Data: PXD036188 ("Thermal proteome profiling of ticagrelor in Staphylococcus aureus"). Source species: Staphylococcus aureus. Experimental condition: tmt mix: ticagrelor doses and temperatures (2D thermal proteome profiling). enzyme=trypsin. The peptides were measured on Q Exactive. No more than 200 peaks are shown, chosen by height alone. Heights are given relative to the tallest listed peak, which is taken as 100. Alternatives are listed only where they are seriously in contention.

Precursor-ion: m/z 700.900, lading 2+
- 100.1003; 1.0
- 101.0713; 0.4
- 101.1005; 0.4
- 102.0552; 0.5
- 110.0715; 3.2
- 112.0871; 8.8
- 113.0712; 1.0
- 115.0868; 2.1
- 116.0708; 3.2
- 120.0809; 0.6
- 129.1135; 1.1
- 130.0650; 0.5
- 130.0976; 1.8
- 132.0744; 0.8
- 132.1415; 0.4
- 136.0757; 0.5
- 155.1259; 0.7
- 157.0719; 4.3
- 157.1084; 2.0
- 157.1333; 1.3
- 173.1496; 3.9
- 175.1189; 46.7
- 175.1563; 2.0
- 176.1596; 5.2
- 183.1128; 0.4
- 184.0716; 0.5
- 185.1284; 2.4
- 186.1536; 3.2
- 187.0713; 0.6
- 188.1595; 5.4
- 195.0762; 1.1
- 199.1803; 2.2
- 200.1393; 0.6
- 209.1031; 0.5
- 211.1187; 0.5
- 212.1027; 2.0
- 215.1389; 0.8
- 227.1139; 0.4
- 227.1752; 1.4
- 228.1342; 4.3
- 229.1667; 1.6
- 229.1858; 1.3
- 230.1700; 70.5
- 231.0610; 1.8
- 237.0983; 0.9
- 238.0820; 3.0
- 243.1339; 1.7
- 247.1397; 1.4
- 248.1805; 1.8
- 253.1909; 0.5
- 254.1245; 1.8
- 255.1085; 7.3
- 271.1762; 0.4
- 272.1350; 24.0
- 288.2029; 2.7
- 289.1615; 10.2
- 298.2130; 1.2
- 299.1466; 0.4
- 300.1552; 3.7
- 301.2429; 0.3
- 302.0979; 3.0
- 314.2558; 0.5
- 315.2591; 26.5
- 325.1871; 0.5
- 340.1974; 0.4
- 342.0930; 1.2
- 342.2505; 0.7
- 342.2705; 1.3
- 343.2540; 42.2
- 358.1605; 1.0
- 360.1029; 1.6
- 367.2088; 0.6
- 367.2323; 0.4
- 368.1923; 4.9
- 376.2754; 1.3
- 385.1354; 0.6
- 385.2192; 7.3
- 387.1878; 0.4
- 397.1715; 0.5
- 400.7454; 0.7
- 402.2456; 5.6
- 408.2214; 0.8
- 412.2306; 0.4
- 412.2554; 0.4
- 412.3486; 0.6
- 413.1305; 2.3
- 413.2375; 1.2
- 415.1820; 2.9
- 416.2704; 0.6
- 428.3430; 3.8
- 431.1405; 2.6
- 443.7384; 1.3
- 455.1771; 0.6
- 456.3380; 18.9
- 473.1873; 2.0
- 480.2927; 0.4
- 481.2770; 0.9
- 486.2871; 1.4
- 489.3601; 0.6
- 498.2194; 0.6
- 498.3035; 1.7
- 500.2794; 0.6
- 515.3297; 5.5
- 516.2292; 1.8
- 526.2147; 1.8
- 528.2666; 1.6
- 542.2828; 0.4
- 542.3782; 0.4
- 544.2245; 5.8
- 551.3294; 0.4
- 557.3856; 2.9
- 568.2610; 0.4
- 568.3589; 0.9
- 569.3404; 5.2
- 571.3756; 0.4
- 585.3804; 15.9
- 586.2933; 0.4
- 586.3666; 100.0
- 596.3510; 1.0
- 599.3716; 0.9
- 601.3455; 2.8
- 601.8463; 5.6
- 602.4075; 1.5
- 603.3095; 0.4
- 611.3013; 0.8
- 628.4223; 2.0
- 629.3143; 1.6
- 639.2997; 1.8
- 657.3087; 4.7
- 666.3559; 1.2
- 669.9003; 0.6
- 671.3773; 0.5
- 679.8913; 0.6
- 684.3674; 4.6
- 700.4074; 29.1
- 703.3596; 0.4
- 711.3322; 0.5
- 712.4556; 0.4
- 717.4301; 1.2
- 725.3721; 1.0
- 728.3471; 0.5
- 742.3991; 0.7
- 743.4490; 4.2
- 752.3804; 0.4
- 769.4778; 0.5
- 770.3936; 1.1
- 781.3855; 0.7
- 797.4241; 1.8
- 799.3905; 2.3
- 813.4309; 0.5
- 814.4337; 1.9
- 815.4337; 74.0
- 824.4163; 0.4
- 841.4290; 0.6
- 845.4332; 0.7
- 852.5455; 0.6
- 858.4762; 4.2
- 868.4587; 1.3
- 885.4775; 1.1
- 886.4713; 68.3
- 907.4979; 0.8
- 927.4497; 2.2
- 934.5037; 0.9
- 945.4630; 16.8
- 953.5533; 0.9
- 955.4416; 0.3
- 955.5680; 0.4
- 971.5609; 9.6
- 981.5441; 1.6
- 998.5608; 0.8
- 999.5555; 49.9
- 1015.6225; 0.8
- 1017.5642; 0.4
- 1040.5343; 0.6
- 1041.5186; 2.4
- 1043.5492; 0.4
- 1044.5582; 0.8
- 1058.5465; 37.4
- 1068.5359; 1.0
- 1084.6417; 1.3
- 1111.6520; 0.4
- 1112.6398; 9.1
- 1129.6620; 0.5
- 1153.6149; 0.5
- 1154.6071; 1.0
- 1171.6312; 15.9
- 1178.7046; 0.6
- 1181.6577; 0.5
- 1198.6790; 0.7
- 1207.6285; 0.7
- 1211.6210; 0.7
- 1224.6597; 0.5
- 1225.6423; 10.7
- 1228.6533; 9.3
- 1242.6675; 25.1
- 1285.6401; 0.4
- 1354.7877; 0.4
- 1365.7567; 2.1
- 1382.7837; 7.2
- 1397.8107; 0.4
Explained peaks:
ion	m/z
y1	175.1189
y2	289.1615
y3	402.2456
y4	515.3297
y5	586.3666
y8	945.4630
y9	1058.5465
b1	343.2540
b2	456.3380
b3	585.3804
b5	815.4337
b6	886.4713
b7	999.5555
b8	1112.6398
y1-H2O	157.1084
y2-NH3	272.1350
y3-NH3	385.2192
y4-NH3	498.3035
y5-NH3	569.3404
y6-NH3	684.3674
y7-NH3	799.3905
y8-H2O	927.4497
y9-H2O	1040.5343
y9-NH3	1041.5186
b5-H2O	797.4241
b6-H2O	868.4587
b7-H2O	981.5441
a1	315.2591
a2	428.3430
a3	557.3856
a6	858.4762
a7	971.5609
a8	1084.6417
int(AL-CO)	157.1333
int(AL)	185.1284
int(DA)	187.0713
int(LI-CO)	199.1803
int(IN-CO)	200.1393
int(LE-CO)	215.1389
int(LI)	227.1752
int(IN)	228.1342
int(DD)	231.0610
int(LE)	243.1339
int(ALI)	298.2130
int(DAL)	300.1552
int(DDA)	302.0979
int(EDD-H2O)	342.0930
int(LED)	358.1605
int(EDD)	360.1029
int(ALIN)	412.2554
int(DALI)	413.2375
int(DDAL)	415.1820
int(EDDA)	431.1405
int(LEDD)	473.1873
E immonium	102.0552
R-NH3 immonium	112.0871
R immonium	129.1135
intact tag	230.1700
Best match: [+229.1629]-LLEDDALINR (prob. 99%)
Chemical formula: C58[13C]4H106N15[15N]O20; Monoisotopic mass: 1399.7874 Da; Explained intensity: 73%; Bond coverage: 8 of 9; Precursor neutral mass: 1399.785 Da